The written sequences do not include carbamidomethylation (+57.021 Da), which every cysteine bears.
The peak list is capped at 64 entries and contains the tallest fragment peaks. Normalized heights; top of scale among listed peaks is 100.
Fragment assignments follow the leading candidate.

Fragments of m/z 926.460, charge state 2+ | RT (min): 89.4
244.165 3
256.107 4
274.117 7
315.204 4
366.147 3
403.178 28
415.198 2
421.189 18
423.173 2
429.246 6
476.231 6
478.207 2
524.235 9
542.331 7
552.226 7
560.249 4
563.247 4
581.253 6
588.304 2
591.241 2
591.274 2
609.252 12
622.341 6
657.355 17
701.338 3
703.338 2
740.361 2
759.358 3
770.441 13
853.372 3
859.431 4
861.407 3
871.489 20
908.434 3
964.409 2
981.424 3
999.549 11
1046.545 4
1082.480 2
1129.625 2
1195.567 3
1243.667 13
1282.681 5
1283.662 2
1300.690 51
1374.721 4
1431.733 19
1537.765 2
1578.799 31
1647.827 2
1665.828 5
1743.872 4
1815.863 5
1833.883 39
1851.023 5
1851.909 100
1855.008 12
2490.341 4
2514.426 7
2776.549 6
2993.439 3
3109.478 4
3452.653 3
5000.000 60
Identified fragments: y_2 +PK (244.165), y_3 +A (315.204), y_4 +N (429.246), y_5 +L (542.331), y_6 +D (657.355), y_7 +I (770.441), y_8 +T (871.489), y_9 +Q (999.549), y_11 +PF (1243.667), y_11(2+) (622.341), y_12 +G (1300.690), y_13 +M (1431.733), y_14 +F (1578.799), y_15 +S (1665.828), b_2 +WS (274.117), b_3 +F (421.189), b_4 +M (552.226), b_5 +G (609.252), b_7 +PF (853.372), b_8 +Q (981.424), b_9 +T (1082.480), b_10 +I (1195.567), y_12-H2O (1282.681), y_12-NH3 (1283.662), y_15-H2O (1647.827), b_2-H2O (256.107), b_3-H2O (403.178), b_5-H2O (591.241), b_8-NH3 (964.409), a_4 (524.235), a_5 (581.253), precursor (1851.909), internal SFM (366.147), internal SFMG (423.173)
Top hit: WSFMGPFQTIDLNAPK 0.99
Calculated monoisotopic mass: 1850.9025 Da | Matched intensity: 67% | Order not shown by the fragments: P6-F7, P15-K16

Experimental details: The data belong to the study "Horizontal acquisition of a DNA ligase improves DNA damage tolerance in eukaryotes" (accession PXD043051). Sample origin: Adineta vaga. Experimental condition: material: whole animal soluble protein extract. The proteins were cleaved with trypsin. Which instrument? timsTOF Pro.